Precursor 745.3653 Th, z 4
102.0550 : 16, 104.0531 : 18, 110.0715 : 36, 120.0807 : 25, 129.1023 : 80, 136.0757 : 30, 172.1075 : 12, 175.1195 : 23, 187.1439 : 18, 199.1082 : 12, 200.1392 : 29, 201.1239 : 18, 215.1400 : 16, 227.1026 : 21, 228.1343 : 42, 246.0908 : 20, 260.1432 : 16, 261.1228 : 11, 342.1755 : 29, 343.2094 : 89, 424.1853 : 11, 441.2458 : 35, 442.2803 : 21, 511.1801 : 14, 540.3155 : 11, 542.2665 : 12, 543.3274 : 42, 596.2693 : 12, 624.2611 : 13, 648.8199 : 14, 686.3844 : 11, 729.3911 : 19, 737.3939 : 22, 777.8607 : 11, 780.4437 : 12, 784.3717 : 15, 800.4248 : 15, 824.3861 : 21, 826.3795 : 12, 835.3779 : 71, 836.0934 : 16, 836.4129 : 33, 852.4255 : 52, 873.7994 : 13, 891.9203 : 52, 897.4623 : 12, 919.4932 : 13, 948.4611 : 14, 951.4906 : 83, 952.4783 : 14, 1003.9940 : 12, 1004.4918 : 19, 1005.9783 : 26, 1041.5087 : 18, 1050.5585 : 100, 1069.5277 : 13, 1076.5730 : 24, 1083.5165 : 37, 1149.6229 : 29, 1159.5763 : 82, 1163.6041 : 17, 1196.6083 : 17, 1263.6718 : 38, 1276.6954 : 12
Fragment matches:
175.1195,y1 +R
343.2094,y3 +PA
172.1075,y3++
442.2803,y4 +V
543.3274,y5 +T
729.3911,y7 +GE
800.4248,y8 +A
1159.5763,y11 +PFD
648.8199,y12++ +H
777.8607,y14++ +EE
835.3779,y15++ +D
891.9203,y16++ +L
948.4611,y17++ +L
1005.9783,y18++ +D
1041.5087,y19++ +A
260.1432,b2 +MK
784.3717,b6
897.4623,b7 +L
1083.5165,b9 +AD
542.2665,b9++
1196.6083,b10 +L
826.3795,y15-H2O++
187.1439,TL-CO internal
201.1239,TV internal
215.1400,TL internal
261.1228,PY internal
424.1853,PYY internal
511.1801,DEEH internal
102.0550,Imm-E
104.0531,Imm-M
110.0715,Imm-H
120.0807,Imm-F
136.0757,Imm-Y
Peptide: MKPYYTLADLLDEEHPFDAGETVPAR (prob. 99%)
Modifications: none | Formula: C134H200N32O43S | Theoretical neutral mass: 2977.4168 Da | Error: +5.1 ppm | Explained intensity: 50% | Cleavages seen: 16 of 25 | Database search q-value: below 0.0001 | Source protein: Shikimate dehydrogenase (NADP(+)) (aroE, B2UNR8) | Position in protein: 1-26 | Measured neutral mass: 2977.432 Da | Order taken from the database: M1-K2, P3-T6, P16-D18, G20-E21, P24-A25
Probable second peptide in the scan: NLNVVVDFVSASAR/2 at m/z 745.90, with b2 228.1343, b3 342.1755, b4 441.2458, b5 540.3155, y7 737.3939, y8 852.4255, y9 951.4906, y10 1050.5585, y11 1149.6229, y12 1263.6718

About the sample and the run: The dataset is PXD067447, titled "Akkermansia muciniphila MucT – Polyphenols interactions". Organism: Akkermansia muciniphila ATCC BAA-835. The sample: strain: MucT (ATCC BAA-835); material: cells; medium: basal medium; treatment: vehicle control; time: 12 h. Digestion: trypsin. Acquisition: HCD on Orbitrap Exploris 480.